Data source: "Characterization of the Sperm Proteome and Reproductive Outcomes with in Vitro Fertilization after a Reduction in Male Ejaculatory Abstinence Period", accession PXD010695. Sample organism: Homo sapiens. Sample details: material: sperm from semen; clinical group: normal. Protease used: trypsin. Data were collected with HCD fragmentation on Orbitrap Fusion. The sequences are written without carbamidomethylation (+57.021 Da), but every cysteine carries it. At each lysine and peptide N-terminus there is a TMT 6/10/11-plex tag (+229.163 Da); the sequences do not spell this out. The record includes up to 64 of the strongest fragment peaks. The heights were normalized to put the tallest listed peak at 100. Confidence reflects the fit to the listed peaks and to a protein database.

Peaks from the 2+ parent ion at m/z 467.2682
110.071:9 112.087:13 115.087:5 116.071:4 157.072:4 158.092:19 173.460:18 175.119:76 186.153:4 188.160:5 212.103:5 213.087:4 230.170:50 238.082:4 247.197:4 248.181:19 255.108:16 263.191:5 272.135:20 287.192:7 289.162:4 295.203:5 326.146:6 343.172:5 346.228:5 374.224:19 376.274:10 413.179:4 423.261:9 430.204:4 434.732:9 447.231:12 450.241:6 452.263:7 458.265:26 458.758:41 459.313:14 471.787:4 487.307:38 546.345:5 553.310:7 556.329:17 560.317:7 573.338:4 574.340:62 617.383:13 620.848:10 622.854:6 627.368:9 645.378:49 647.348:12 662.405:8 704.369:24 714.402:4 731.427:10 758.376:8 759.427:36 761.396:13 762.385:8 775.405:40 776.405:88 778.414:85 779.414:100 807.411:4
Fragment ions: {"immonium R-NH3": 112.087, "y(1)-NH3": 158.092, "y(1)": 175.119, "whole tag": 230.170, "y(2)-NH3": 272.135, "b(1)": 287.192, "y(2)": 289.162, "y(3)-NH3": 343.172, "a(2)": 346.228, "b(2)": 374.224, "y(4)-NH3": 430.204, "y(4)": 447.231, "prec-H2O²⁺": 458.265, "prec-NH3²⁺": 458.758, "a(3)": 459.313, "b(3)": 487.307, "a(4)": 546.345, "b(4)-H2O": 556.329, "y(5)": 560.317, "b(4)": 574.340, "a(5)": 617.383, "b(5)-H2O": 627.368, "b(5)": 645.378, "y(6)": 647.348, "a(6)": 731.427, "b(6)": 759.427}
Leading candidate: GSISANR
Probability: 95%
Other possibilities: none found
Mods: only the fixed ones
Theoretical neutral mass: 932.5242 Da
Precursor error: -2.6 ppm
Bonds covered: 6 of 6
Measured neutral mass: 932.522 Da
Order not shown by the fragments: none